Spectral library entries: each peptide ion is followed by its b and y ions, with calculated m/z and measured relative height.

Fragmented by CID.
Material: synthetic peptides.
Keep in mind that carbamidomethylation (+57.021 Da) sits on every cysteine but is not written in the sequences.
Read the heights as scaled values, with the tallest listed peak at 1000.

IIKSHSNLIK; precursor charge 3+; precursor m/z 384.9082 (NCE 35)
147.113,50 = y1; 187.144,1 = y3++; 227.175,114 = b2; 244.166,8 = y4++; 260.197,11 = y2; 287.682,7 = y5++; 290.184,40 = b5++; 333.700,20 = b6++
355.270,5 = b3; 356.211,54 = y6++; 373.281,46 = y3; 390.722,21 = b7++; 399.727,76 = y7++; 442.302,17 = b4; 447.264,106 = b8++; 463.775,1000 = y8++
487.324,33 = y4; 503.806,120 = b9++; 520.317,656 = y9++; 574.356,58 = y5; 579.361,9 = b5; 666.393,1 = b6; 711.415,13 = y6; 780.436,45 = b7
798.447,51 = y7; 893.520,14 = b8

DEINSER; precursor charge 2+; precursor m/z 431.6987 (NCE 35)
175.119,209 = y1; 245.077,711 = b2; 253.122,16 = y4++; 304.162,101 = y2; 309.664,101 = y5++; 358.161,327 = b3; 374.185,135 = y6++; 391.194,214 = y3
472.204,101 = b4; 505.237,798 = y4; 618.321,1000 = y5; 688.278,64 = b6; 747.363,4 = y6

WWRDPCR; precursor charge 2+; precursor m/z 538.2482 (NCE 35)
175.119,33 = y1; 274.118,1 = y4++; 335.150,3 = y2; 352.169,5 = y5++; 371.177,3 = b5++; 373.166,9 = b2; 432.202,970 = y3; 445.208,10 = y6++
451.192,7 = b6++; 529.267,143 = b3; 547.229,37 = y4; 644.294,1000 = b4; 703.330,6 = y5; 741.347,2 = b5; 889.410,1 = y6; 901.377,23 = b6

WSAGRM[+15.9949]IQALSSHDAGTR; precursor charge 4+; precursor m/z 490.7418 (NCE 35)
167.098,1 = y3++; 175.119,9 = y1; 219.442,2 = y6+++; 248.453,2 = y7+++; 260.130,3 = y5++; 274.119,53 = b2; 276.167,6 = y2; 277.463,3 = y8+++
315.158,14 = y9+++; 328.659,36 = y6++; 333.188,20 = y3; 338.837,8 = y10+++; 345.156,16 = b3; 353.160,24 = b6++; 372.175,23 = y7++; 381.523,15 = y11+++
402.177,8 = b4; 404.225,41 = y4; 409.703,40 = b7++; 415.691,87 = y8++; 419.218,20 = y12+++; 468.230,17 = y13+++; 472.233,151 = y9++; 481.238,29 = b13+++
507.752,229 = y10++; 509.250,18 = b9++; 519.252,36 = y5; 519.581,36 = b14+++; 520.263,37 = y14+++; 539.271,171 = y15+++; 543.260,12 = b15+++; 558.278,7 = b5
562.267,14 = b16+++; 562.950,1000 = y16+++; 565.792,14 = b10++; 571.781,93 = y11++; 591.960,556 = y17+++; 609.308,9 = b11++; 628.323,18 = y12++; 656.311,8 = y6
701.841,3 = y13++; 705.314,3 = b6; 721.354,5 = b13++; 743.343,6 = y7; 808.402,2 = y15++; 814.386,1 = b15++; 818.398,4 = b7; 830.375,11 = y8
842.897,1 = b16++; 843.921,1 = y16++; 887.437,1 = y17++; 893.420,1 = b17++; 943.459,2 = y9; 1014.496,1 = y10; 1017.493,1 = b9